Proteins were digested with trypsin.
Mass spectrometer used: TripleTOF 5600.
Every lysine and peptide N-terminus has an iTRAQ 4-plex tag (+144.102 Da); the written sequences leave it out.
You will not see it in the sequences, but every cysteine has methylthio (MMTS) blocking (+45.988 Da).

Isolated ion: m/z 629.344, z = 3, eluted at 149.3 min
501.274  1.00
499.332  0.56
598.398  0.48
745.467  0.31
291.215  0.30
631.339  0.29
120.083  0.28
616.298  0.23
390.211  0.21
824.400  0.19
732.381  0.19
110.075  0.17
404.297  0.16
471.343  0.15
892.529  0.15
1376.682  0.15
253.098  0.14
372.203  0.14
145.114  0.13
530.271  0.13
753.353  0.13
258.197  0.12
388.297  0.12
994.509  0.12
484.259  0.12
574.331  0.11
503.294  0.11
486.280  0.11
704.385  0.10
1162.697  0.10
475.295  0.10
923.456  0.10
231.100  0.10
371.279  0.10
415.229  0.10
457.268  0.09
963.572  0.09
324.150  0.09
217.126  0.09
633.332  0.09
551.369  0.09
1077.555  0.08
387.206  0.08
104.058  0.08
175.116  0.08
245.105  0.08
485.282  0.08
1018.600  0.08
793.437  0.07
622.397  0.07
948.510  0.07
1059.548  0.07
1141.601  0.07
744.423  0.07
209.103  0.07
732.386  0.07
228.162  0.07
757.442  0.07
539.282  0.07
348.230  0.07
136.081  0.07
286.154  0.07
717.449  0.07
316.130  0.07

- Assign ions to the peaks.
  120.083 [imm. F], 175.116 [y1+], 209.103 [int(AH)], 258.197 [b1+], 286.154 [y2-NH3+], 371.279 [b2+], 387.206 [y3-NH3+], 471.343 [a3+], 484.259 [y4-NH3+], 499.332 [b3+], 501.274 [y4+], 598.398 [b4+], 616.298 [y5+], 745.467 [b5+], 753.353 [y6+], 824.400 [y7+], 892.529 [b6+], 923.456 [y8+], 963.572 [b7+], 994.509 [y9+]

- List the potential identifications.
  {"LLQVFFAVAHDPTQR": 0.99}